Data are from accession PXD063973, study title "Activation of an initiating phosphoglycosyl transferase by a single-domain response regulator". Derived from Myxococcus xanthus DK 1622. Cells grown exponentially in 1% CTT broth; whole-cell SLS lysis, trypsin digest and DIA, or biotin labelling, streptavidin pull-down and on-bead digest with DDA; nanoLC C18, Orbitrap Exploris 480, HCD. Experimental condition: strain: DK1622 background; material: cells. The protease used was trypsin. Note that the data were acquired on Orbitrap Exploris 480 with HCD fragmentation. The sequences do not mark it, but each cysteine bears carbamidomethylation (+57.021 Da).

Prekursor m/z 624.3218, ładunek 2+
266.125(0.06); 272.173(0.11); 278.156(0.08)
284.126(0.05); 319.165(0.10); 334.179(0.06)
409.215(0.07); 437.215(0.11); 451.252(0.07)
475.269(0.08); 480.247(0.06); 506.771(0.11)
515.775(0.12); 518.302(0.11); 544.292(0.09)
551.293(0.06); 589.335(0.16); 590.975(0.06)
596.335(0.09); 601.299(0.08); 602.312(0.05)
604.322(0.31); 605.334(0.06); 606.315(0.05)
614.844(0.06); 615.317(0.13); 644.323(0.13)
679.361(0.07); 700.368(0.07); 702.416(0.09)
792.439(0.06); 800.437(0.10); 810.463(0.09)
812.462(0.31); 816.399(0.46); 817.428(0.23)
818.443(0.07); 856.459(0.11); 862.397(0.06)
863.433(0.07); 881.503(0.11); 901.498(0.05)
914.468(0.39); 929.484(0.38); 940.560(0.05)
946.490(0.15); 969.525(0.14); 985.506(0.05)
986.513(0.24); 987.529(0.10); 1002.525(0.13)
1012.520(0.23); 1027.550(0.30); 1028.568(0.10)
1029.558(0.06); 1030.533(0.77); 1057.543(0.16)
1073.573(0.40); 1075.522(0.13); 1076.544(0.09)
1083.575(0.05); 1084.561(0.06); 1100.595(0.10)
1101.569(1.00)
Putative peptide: GYLNRPDLTAQ (prob. 0.99)
Modified residues: none
Theoretical neutral mass: 1246.6306 Da
Precursor mass error: -1.2 ppm
Matched intensity: 54%
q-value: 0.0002
Taxon: Myxococcus xanthus
Peptide ends: one end was not made by the enzyme
Order taken from the database: G1-Y2, P6-D7
Annotation: 1101.569 = b10, 1030.533 = b9, 816.399 = b7, 1073.573 = a10, 914.468 = y8, 929.484 = b8, 604.322 = b5, 1027.550 = y9, 1012.520 = b9-H2O, 615.317 = p-H2O++, 644.323 = y6, 515.775 = b9++, 506.771 = b9-H2O++, 319.165 = y3, 800.437 = y7, 551.293 = b10++, 334.179 = b3, 1084.561 = b10-NH3, 1083.575 = b10-H2O